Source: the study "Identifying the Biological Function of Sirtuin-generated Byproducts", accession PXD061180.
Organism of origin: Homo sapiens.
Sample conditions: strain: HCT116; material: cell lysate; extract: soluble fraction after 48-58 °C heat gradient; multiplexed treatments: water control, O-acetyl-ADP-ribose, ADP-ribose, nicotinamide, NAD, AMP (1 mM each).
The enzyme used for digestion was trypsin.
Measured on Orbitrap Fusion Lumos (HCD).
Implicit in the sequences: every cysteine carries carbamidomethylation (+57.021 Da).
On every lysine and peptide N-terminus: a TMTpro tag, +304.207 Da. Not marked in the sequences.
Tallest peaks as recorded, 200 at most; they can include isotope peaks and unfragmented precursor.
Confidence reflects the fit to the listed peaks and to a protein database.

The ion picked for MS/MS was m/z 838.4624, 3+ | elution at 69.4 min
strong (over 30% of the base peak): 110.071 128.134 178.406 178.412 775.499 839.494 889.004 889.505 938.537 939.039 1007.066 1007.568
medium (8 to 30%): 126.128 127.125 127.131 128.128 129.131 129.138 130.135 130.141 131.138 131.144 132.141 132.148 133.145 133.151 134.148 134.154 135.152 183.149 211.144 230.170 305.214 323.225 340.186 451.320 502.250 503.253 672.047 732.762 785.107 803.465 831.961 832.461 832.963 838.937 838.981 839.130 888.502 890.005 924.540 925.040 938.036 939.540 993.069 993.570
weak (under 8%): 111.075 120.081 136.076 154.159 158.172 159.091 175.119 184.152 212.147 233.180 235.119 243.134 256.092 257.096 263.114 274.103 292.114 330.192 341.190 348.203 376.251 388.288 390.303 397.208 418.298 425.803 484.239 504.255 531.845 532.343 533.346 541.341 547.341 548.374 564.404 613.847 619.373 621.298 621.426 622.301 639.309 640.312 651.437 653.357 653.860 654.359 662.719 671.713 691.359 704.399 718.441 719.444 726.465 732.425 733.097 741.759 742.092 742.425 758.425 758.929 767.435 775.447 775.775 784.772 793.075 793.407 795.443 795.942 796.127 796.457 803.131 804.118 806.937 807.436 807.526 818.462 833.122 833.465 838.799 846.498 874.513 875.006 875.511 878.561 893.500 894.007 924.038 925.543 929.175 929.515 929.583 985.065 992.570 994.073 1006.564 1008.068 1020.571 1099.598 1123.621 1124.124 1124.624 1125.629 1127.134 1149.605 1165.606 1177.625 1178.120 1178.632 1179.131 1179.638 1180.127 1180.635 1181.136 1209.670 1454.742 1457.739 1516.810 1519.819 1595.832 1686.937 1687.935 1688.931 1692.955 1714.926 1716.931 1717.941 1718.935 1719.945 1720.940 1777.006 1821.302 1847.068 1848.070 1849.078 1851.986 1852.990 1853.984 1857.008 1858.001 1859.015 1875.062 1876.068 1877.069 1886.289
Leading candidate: LNSVQSSERPLFLVHPIEGS, probability 0.99
Elemental formula: C106[13C]7H182N28[15N]2O34 | Calculated mass: 2512.3610 Da | Intensity explained: 37% | Backbone bonds with an ion: 13 of 19 | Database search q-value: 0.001 | Protein match: Fatty acid synthase (FASN, P49327) | Residues: 2234-2253 | Taxon: Homo sapiens | Measured neutral mass: 2512.365 Da | Cleavage: one end was not made by the enzyme
Peak annotations: 110.071 [imm. H], 111.075 [imm. H+i], 120.081 [imm. F], 126.128 [tag reporter], 127.125 [tag reporter], 127.131 [tag reporter], 128.128 [tag reporter], 128.134 [tag reporter], 129.131 [tag reporter], 129.138 [tag reporter], 130.135 [tag reporter], 130.141 [tag reporter], 131.138 [tag reporter], 131.144 [tag reporter], 132.141 [tag reporter], 132.148 [tag reporter], 133.145 [tag reporter], 133.151 [tag reporter], 134.148 [tag reporter], 134.154 [tag reporter], 135.152 [tag reporter], 274.103 [y3-H2O], 292.114 [y3], 305.214 [whole tag], 340.186 [internal-PIE], 341.190 [internal-PIE+i], 348.203 [internal-HPI], 390.303 [a1], 397.208 [internal-PIEG], 418.298 [b1], 484.239 [y5-H2O], 502.250 [y5], 503.253 [y5+i], 504.255 [y5+2i], 619.373 [b3], 621.298 [y6-H2O], 622.301 [y6-H2O+i], 639.309 [y6], 640.312 [y6+i], 653.357 [b9^2], 718.441 [b4], 719.444 [b4+i], 758.425 [b11^2], 758.929 [b11^2+i], 831.961 [b12^2], 832.461 [precursor-H2O^3], 846.498 [b5], 888.502 [b13^2], 938.036 [b14^2], 992.570 [a7], 1006.564 [b15^2], 1020.571 [b7], 1149.605 [b8], 1847.068 [a14], 1848.070 [a14+i], 1849.078 [a14+2i], 1875.062 [b14]